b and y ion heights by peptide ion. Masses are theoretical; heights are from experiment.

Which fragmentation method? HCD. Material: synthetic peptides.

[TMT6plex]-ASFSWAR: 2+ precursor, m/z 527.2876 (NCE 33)
m=175.12;h=100 [y1+] / m=246.16;h=6 [y2+] / m=301.21;h=21 [b1+] / m=388.24;h=14 [b2+] / m=432.24;h=3 [y3+] / m=519.27;h=14 [y4+]
m=535.31;h=24 [b3+] / m=622.34;h=72 [b4+] / m=666.34;h=7 [y5+] / m=753.37;h=21 [y6+] / m=808.42;h=36 [b5+] / m=879.46;h=26 [b6+]

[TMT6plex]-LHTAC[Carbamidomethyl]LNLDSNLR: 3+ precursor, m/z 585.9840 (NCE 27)
m=175.12;h=6 [y1+] / m=240.66;h=10 [b2++] / m=291.18;h=37 [b3++] / m=326.70;h=31 [b4++] / m=343.25;h=6 [b1+] / m=402.25;h=4 [y3+]
m=406.72;h=100 [b5++] / m=416.22;h=2 [y7++] / m=463.26;h=27 [b6++] / m=480.31;h=22 [b2+] / m=489.28;h=33 [y4+] / m=520.28;h=57 [b7++]
m=552.78;h=4 [y9++] / m=576.82;h=16 [b8++] / m=604.30;h=59 [y5+] / m=634.34;h=6 [b9++] / m=652.40;h=20 [b4+] / m=717.39;h=31 [y6+]
m=812.43;h=8 [b5+] / m=831.43;h=45 [y7+] / m=925.51;h=2 [b6+] / m=944.52;h=12 [y8+] / m=1104.55;h=12 [y9+]

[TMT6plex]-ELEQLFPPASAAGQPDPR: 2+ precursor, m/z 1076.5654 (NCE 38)
m=175.12;h=15 [y1+] / m=272.17;h=100 [y2+] / m=359.21;h=23 [b1+] / m=472.30;h=11 [b2+] / m=484.25;h=3 [y4+] / m=582.29;h=1 [y12++]
m=601.34;h=26 [b3+] / m=669.33;h=2 [y6+] / m=729.40;h=43 [b4+] / m=740.37;h=2 [y7+] / m=811.41;h=1 [y8+] / m=842.48;h=31 [b5+]
m=898.44;h=2 [y9+] / m=969.47;h=1 [y10+] / m=989.55;h=21 [b6+] / m=1066.53;h=5 [y11+] / m=1163.58;h=25 [y12+] / m=1310.65;h=6 [y13+]
m=1423.73;h=2 [y14+]

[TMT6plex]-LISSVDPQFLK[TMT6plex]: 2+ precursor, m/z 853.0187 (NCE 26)
m=343.25;h=11 [b1+] / m=376.28;h=12 [y1+] / m=456.34;h=13 [b2+] / m=489.36;h=4 [y2+] / m=543.37;h=5 [b3+] / m=630.40;h=4 [b4+]
m=636.43;h=3 [y3+] / m=729.47;h=8 [b5+] / m=844.50;h=100 [b6+] / m=861.54;h=89 [y5+] / m=976.57;h=8 [y6+] / m=1162.67;h=4 [y8+]
m=1216.68;h=3 [b9+] / m=1249.70;h=9 [y9+] / m=1329.76;h=5 [b10+] / m=1362.78;h=6 [y10+]